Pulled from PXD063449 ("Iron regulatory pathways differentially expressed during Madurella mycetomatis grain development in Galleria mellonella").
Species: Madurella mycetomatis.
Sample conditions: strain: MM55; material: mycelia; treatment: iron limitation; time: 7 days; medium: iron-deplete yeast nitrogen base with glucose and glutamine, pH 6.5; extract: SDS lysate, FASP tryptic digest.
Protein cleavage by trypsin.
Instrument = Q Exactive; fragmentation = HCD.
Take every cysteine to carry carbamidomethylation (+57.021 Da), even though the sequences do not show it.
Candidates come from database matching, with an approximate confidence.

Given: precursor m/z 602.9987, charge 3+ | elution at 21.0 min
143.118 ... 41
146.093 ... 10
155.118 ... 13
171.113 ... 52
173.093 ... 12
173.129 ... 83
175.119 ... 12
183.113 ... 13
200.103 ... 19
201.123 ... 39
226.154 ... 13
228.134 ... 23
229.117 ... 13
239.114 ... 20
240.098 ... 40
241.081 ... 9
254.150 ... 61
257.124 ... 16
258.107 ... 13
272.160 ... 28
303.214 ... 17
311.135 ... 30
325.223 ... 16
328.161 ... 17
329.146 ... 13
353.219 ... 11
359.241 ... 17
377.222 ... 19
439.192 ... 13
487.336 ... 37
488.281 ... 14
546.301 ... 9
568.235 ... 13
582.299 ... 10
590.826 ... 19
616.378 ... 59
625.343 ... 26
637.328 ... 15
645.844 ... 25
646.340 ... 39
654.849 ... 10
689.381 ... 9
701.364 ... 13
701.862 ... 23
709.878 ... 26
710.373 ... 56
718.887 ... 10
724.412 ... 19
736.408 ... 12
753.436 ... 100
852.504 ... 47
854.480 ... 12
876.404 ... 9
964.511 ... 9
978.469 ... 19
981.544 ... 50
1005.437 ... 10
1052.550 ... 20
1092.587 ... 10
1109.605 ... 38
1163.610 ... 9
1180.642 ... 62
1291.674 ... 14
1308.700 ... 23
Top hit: VATVQQAQEVHEAIRK
How sure: confident
PTMs: none
Molecular formula: C77H131N25O25
Mass error: -0.3 ppm
Intensity explained: 78%
Neutral mass: 1805.974 Da
Order taken from the database: V1-A2, A13-I14, R15-K16
Assigned peaks: 753.44 y6, 173.13 int. TV-CO, 1180.64 y10, 254.15 b3-H2O, 616.38 y5, 710.37 y12-NH3^2, 171.11 b2, 981.54 y8, 852.50 y7, 143.12 a2, 240.10 int. QE-H2O, 201.12 int. TV, 646.34 y11-NH3^2, 1109.61 y9, 487.34 y4, 311.14 int. AQE-H2O, 272.16 b3, 709.88 y12-H2O^2, 645.84 y11-H2O^2, 228.13 int. VQ, 1308.70 y11, 200.10 int. QA, 590.83 y10^2, 377.22 y6^2, 328.16 int. QQA, 303.21 y2, 257.12 int. QQ, 1291.67 y11-NH3, 258.11 int. QE, 229.12 int. EV, 183.11 int. TV-H2O, 329.15 int. AQE, 736.41 y6-NH3, 173.09 int. AT, 353.22 b4-H2O, 718.89 y12^2, 654.85 y11^2, 1092.59 y9-NH3, 546.30 y9-H2O^2, 1163.61 y10-NH3